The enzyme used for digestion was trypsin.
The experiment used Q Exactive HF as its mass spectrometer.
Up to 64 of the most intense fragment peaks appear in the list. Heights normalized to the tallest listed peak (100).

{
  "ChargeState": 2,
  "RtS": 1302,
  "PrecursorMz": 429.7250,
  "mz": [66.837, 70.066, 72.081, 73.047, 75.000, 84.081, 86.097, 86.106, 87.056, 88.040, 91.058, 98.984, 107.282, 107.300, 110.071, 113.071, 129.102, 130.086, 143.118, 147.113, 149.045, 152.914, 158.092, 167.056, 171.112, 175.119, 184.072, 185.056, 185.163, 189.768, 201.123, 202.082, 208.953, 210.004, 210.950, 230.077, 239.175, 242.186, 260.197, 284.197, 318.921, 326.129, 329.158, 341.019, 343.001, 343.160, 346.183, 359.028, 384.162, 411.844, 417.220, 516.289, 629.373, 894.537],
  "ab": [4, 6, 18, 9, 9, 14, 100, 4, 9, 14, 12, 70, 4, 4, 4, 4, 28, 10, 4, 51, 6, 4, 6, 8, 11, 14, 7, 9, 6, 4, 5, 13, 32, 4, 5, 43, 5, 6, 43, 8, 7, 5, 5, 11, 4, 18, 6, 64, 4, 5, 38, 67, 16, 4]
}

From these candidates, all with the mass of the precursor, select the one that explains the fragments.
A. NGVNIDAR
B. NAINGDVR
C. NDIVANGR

C, i.e. NDIVANGR. Matching b and y ions: 1 for A, 1 for B and 7 for C.

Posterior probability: 0.99
Ions assigned: imm. L/I (86.097), y(5) (516.289), b(2) (230.077), y(4) (417.220), imm. V (72.081), b(3) (343.160), y(6) (629.373), imm. D (88.040), y(1) (175.119), a(2) (202.082), int. VA (171.112), a(1) (87.056), int. IVA (284.197), y(3) (346.183), y(1)-NH3 (158.092), y(3)-NH3 (329.158), int. VA-CO (143.118)